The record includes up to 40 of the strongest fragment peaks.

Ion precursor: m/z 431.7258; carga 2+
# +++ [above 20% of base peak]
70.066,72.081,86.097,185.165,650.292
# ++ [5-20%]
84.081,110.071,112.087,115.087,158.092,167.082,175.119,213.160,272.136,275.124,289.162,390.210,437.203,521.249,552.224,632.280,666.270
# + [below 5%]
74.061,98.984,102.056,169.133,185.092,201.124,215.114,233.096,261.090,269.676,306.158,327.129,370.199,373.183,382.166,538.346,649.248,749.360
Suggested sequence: LVEMTGGR (prob. 0.50) or IVEMTGGR (prob. 0.50)
Measured neutral mass: 861.437 Da
Peaks accounted for for the first candidate:
mz,ion
86.10,immonium L/I
185.17,a2
72.08,immonium V
650.29,y6
521.25,y5
175.12,y1
213.16,b2
390.21,y4
158.09,y1-NH3
289.16,y3
632.28,y6-H2O
112.09,immonium R-NH3
272.14,y3-NH3
215.11,y2-NH3
102.06,immonium E
74.06,immonium T
373.18,y4-NH3
749.36,y7
233.10,int(MT)
261.09,int(EM)

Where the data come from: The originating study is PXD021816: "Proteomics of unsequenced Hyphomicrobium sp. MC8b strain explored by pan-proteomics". Derived from Hyphomicrobium sp. MC8b. Sample details: strain: MC8b; material: cells; medium: mineral minimal medium; time: exponential phase; genome: PRJEB40967. The protein sample was treated with trypsin for digestion. Instrument | Q Exactive HF.